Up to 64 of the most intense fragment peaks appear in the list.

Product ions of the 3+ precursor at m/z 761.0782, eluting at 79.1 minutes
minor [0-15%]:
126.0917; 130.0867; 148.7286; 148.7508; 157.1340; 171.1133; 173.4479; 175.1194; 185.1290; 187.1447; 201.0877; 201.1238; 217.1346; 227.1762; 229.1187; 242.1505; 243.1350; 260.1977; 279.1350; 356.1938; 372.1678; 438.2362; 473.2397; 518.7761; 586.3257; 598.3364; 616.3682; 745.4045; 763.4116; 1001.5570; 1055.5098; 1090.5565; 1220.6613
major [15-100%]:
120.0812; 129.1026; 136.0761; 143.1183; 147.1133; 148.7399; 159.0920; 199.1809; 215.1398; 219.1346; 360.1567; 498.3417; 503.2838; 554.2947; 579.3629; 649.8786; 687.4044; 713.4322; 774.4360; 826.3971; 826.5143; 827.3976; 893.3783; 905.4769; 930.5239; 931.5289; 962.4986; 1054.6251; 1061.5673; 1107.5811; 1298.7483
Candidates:
1. AVANVNGPIAEALVGMSALDQIK, probability 0.99
Molecular formula: C99H169N27O32S | Calculated mass: 2280.2148 Da | Explained intensity: 36% | Backbone bonds with an ion: 13 of 22 | Measured neutral mass: 2280.213 Da | Residues the ladder does not order: A1-V2, V5-A12, D20-Q21
Ion assignments: 129.10 y(1)-H2O | 130.09 y(1)-NH3 | 143.12 a(2) | 147.11 y(1) | 171.11 b(2) | 242.15 b(3) | 260.20 y(2) | 356.19 b(4) | 438.24 b(5)-NH3 | 473.24 y(9)-NH3++ | 503.28 y(4) | 616.37 y(5) | 687.40 y(6) | 774.44 y(7) | 905.48 y(8) | 962.50 y(9) | 1061.57 y(10) | 1090.56 b(12)-NH3 | 1107.58 b(12) | 1220.66 b(13)

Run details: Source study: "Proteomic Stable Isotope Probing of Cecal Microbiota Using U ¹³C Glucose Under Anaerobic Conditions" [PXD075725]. Recorded for this sample: organism: mouse cecal microbiota; treatment: 100% U-13C glucose labelling; medium: deoxygenated M9 medium with 0.3 g/L sodium thioglycolate; setting: anaerobic incubation. The sample was digested using trypsin. The fragmentation method was HCD, and the measurements were made on Orbitrap Fusion Lumos.